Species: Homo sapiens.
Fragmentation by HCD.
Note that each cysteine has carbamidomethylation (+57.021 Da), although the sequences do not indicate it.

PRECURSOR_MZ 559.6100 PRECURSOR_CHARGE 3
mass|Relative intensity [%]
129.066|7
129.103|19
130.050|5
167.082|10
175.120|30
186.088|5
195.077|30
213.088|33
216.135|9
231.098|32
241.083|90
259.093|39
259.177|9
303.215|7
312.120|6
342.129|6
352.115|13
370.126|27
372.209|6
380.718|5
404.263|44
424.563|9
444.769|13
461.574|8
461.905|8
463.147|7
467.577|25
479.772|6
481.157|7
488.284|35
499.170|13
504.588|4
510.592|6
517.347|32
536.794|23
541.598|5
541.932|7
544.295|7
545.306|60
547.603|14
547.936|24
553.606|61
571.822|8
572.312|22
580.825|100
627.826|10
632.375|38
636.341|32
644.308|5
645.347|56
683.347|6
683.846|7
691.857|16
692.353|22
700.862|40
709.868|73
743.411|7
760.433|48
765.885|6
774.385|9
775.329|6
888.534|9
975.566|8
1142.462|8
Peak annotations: y1 = 175.120 | internal AN = 186.088 | internal SK = 216.135 | a2 = 231.098 | b2-H2O = 241.083 | b2 = 259.093 | y4^2+ = 259.177 | y2 = 303.215 | b3-H2O = 370.126 | y6-NH3^2+ = 372.209 | y6^2+ = 380.718 | y3 = 404.263 | y7^2+ = 444.769 | y8-NH3^2+ = 479.772 | y8^2+ = 488.284 | b4-H2O = 499.170 | y4 = 517.347 | y9-NH3^2+ = 536.794 | y9^2+ = 545.306 | parent-H2O^3+ = 553.606 | y10-H2O^2+ = 571.822 | y10-NH3^2+ = 572.312 | y10^2+ = 580.825 | y5 = 632.375 | y11-H2O^2+ = 636.341 | y11^2+ = 645.347 | y12-H2O^2+ = 700.862 | y12^2+ = 709.868 | y6-NH3 = 743.411 | y6 = 760.433 | y13^2+ = 774.385 | y7 = 888.534 | y8 = 975.566 | b10-H2O = 1142.462
Best hit: EEEEANSKQN(+0.98)ITKR 0.99
Modifications: deamidation on N10 | Share of listed intensity explained: 75% | Protein match: Transmembrane and coiled-coil domain-containing protein 3 (TMCO3, Q6UWJ1) | Protein positions: 221-234 | Neutral mass: 1675.808 Da | Order not shown by the fragments: none